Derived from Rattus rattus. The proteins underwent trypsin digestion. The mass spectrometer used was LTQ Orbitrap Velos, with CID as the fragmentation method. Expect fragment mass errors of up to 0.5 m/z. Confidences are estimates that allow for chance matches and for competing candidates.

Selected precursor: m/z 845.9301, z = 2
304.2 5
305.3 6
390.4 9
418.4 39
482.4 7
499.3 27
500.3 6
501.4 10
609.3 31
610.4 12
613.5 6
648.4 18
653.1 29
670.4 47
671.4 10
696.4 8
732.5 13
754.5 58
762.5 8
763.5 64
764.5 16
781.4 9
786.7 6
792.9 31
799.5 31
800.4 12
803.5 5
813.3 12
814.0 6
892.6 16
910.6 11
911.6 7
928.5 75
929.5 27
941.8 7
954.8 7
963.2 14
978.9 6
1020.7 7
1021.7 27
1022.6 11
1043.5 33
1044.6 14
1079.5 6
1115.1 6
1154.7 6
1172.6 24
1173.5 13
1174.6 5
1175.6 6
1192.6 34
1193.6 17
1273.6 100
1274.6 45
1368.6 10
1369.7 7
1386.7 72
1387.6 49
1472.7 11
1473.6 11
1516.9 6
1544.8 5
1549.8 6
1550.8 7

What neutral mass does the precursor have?
1689.846 Da, calculated as (m/z − 1.00728) × 2.

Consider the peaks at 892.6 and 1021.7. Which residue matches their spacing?
The two peaks differ by 129.1; this matches glutamate (E), residue mass 129.0.

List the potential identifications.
{"(+304.21)-LTEDEEGNPQVR": 0.99}

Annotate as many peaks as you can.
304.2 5 none
305.3 6 none
390.4 9 a1+
418.4 39 b1+
482.4 7 y4-NH3+
499.3 27 y4+
500.3 6 y4+ isotope
501.4 10 b2-H2O+
609.3 31 none
610.4 12 none
613.5 6 y5+
648.4 18 b3+
653.1 29 none
670.4 47 y6+
671.4 10 y6+ isotope
696.4 8 none
732.5 13 none
754.5 58 none
762.5 8 none
763.5 64 b4+
764.5 16 b4+ isotope
781.4 9 y7-H2O+
786.7 6 none
792.9 31 none
799.5 31 y7+
800.4 12 y7+ isotope
803.5 5 none
813.3 12 none
814.0 6 none
892.6 16 b5+
910.6 11 y8-H2O+
911.6 7 y8-H2O+ isotope
928.5 75 y8+
929.5 27 y8+ isotope
941.8 7 none
954.8 7 none
963.2 14 none
978.9 6 none
1020.7 7 none
1021.7 27 b6+
1022.6 11 b6+ isotope
1043.5 33 y9+
1044.6 14 y9+ isotope
1079.5 6 none
1115.1 6 none
1154.7 6 y10-H2O+
1172.6 24 y10+
1173.5 13 y10+ isotope
1174.6 5 none
1175.6 6 b8-NH3+
1192.6 34 b8+
1193.6 17 b8+ isotope
1273.6 100 y11+
1274.6 45 y11+ isotope
1368.6 10 none
1369.7 7 none
1386.7 72 none
1387.6 49 none
1472.7 11 none
1473.6 11 none
1516.9 6 b11+
1544.8 5 none
1549.8 6 none
1550.8 7 none

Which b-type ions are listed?
b1, b3, b4, b5, b6, b8 and b11.